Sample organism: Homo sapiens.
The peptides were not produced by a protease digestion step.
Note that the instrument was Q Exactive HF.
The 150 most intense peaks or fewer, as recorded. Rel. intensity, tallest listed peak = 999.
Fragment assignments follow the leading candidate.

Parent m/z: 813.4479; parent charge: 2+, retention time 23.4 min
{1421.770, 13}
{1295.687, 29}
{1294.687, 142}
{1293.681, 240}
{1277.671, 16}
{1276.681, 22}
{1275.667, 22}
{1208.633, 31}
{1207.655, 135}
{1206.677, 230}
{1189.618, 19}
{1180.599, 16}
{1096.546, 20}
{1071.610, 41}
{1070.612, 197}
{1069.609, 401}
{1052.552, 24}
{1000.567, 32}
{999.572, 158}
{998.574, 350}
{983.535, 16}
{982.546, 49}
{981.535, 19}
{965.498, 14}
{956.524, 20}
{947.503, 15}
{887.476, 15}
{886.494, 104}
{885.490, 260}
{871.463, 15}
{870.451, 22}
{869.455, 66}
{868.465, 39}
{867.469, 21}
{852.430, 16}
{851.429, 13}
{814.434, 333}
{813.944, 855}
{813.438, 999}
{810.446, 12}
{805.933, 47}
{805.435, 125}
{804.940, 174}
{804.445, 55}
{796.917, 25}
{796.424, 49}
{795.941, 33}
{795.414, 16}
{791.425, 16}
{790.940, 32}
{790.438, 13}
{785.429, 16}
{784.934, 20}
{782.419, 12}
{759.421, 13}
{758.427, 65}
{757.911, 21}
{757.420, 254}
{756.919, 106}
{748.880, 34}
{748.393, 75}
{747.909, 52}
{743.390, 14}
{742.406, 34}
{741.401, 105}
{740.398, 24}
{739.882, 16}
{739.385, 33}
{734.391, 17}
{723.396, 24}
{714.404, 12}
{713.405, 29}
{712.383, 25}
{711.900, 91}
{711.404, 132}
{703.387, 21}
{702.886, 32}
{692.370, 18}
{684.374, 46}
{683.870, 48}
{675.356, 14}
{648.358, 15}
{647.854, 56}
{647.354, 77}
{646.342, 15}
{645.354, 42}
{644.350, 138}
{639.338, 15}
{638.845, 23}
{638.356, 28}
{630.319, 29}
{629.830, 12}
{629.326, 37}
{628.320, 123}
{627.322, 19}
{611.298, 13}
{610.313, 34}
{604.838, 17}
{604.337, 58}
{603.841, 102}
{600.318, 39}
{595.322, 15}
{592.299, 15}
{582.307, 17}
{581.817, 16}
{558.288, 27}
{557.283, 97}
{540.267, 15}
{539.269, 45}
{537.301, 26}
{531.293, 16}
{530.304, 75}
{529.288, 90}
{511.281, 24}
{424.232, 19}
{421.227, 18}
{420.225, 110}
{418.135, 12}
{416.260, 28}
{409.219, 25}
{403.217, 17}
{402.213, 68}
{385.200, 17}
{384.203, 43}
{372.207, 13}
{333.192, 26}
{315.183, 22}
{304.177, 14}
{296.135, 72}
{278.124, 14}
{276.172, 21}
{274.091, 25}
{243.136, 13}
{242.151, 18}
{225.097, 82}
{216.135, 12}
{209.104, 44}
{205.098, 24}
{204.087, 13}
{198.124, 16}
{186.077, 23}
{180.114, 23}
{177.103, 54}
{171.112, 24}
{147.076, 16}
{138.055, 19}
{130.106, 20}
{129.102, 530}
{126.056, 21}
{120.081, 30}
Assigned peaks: 120.081: immonium F, 177.103: a2, 198.124: KS-H2O internal, 205.098: b2, 209.104: HA internal, 216.135: KS internal, 225.097: SH internal, 242.151: y2-H2O, 243.136: y2-NH3, 276.172: FK internal, 278.124: SHA-H2O internal, 296.135: SHA internal, 315.183: b3-H2O, 333.192: b3, 385.200: NNR internal, 402.213: b4-H2O, 403.217: b4-H2O isotope, 409.219: SHAL internal, 416.260: y3, 420.225: b4, 421.227: b4 isotope, 424.232: KSHA internal, 529.288: a5, 530.304: y4, 539.269: b5-H2O, 540.267: b5-H2O isotope, 557.283: b5, 558.288: b5 isotope, 595.322: y10-NH3++, 600.318: a6, 603.841: y10++, 604.337: y10++ isotope, 604.838: y10++ 2nd isotope, 610.313: b6-H2O, 611.298: b6-NH3, 627.322: y5-NH3, 628.320: b6, 629.326: b6 isotope, 630.319: b6 2nd isotope, 638.356: y11-H2O++, 638.845: y11-NH3++, 639.338: y11-NH3++ isotope, 644.350: y5, 645.354: y5 isotope, 647.354: y11++, 647.854: y11++ isotope, 648.358: y11++ 2nd isotope, 675.356: b12-NH3++, 683.870: b12++, 684.374: b12++ isotope, 702.886: y12-NH3++, 703.387: y12-NH3++ isotope, 711.404: y12++, 711.900: y12++ isotope, 713.405: a7, 714.404: a7 isotope, 723.396: b7-H2O, 739.385: b13-NH3++, 739.882: b13-NH3++ isotope, 740.398: y6-NH3, 741.401: b7, 742.406: b7 isotope, 747.909: b13++, 757.420: y6, 758.427: y6 isotope, 759.421: y6 2nd isotope, 784.934: y13++, 785.429: y13++ isotope, 804.445: prec-H2O++, 804.940: prec-NH3++, 805.435: prec-NH3++ isotope, 805.933: prec-NH3++ 2nd isotope, 813.438: prec++, 813.944: prec++ isotope, 814.434: prec++ 2nd isotope, 852.430: b8-NH3, 868.465: y7-NH3, 869.455: b8, 870.451: b8 isotope, 871.463: b8 2nd isotope, 885.490: y7, 886.494: y7 isotope, 981.535: y8-NH3, 982.546: b9, 983.535: b9 isotope, 998.574: y8, 999.572: y8 isotope, 1000.567: y8 2nd isotope, 1069.609: y9, 1070.612: y9 isotope, 1071.610: y9 2nd isotope, 1206.677: y10, 1293.681: y11, 1294.687: y11 isotope, 1295.687: y11 2nd isotope
Top hit: GFKSHALQLNNRQI (prob. 0.99)
Elemental formula: C71H116N24O20
Calculated mass: 1624.8798 Da
Precursor error: +0.9 ppm
Cleavages seen: 13 of 13
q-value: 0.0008
Neutral mass: 1624.881 Da
Order not fixed by the main ion series: none